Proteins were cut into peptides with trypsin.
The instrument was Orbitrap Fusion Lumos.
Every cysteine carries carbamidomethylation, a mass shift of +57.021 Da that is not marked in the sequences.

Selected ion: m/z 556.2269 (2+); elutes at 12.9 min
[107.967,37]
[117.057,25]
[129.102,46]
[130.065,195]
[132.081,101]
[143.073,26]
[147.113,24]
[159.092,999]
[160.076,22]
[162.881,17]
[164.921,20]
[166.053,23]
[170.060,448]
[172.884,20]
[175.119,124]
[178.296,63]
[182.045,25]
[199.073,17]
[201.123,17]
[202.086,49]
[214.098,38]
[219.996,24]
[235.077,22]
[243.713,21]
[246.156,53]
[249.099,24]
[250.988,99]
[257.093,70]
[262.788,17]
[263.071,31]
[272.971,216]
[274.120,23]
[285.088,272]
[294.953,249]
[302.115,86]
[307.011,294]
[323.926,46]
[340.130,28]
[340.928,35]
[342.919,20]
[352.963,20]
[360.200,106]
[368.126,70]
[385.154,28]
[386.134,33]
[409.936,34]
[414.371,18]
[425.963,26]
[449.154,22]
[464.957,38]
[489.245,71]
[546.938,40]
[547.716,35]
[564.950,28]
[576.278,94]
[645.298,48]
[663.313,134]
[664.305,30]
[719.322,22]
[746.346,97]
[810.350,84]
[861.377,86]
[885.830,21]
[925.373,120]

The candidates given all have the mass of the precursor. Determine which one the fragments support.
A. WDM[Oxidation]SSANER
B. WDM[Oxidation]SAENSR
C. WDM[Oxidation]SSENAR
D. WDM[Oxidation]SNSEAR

Chosen: C (WDM[Oxidation]SSENAR).

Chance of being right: 99%
Labelled peaks:
W immonium: 159.092
y_1: 175.119
y_2: 246.156
a_2: 274.120
b_2: 302.115
y_3: 360.200
b_3-CH4SO: 385.154
b_3: 449.154
y_4: 489.245
precursor-NH3^2: 547.716
y_5: 576.278
y_6-H2O: 645.298
y_6: 663.313
y_7-CH4SO: 746.346
y_7: 810.350
y_8-CH4SO: 861.377
y_8: 925.373